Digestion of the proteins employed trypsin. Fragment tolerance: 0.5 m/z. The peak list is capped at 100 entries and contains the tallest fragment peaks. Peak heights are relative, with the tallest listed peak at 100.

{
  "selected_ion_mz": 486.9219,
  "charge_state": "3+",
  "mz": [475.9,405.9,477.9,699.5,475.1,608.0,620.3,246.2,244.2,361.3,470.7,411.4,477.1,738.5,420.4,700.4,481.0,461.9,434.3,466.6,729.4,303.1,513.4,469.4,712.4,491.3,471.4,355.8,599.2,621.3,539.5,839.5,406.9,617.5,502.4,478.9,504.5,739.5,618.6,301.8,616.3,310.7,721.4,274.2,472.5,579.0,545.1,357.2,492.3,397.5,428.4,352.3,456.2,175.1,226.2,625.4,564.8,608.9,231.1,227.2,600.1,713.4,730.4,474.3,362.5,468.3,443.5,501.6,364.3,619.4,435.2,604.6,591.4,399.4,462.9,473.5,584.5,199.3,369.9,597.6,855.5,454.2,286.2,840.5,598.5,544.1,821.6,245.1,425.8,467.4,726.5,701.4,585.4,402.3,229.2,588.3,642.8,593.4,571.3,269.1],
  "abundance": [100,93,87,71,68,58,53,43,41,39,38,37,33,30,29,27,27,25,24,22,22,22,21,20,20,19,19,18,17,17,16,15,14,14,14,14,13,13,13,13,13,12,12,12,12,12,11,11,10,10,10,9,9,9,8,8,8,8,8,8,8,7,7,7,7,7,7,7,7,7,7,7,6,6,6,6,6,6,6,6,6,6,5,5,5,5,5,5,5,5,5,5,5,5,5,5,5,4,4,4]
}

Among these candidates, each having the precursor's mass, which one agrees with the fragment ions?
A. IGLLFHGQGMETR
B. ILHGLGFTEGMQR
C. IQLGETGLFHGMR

B fits best.

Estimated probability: 0.99
Fragment matches:
175.1,y1
303.1,y2
434.3,y3
491.3,y4
246.2,y4++
620.3,y5
721.4,y6
361.3,y6++
364.3,b3
591.4,b6
738.5,b7
369.9,b7++
839.5,b8
420.4,b8++
513.4,b10++
579.0,b11++
475.9,b9-H2O++
504.5,b10-H2O++
199.3,a2
435.2,y3 iso1
621.3,y5 iso1
739.5,b7 iso1
840.5,b8 iso1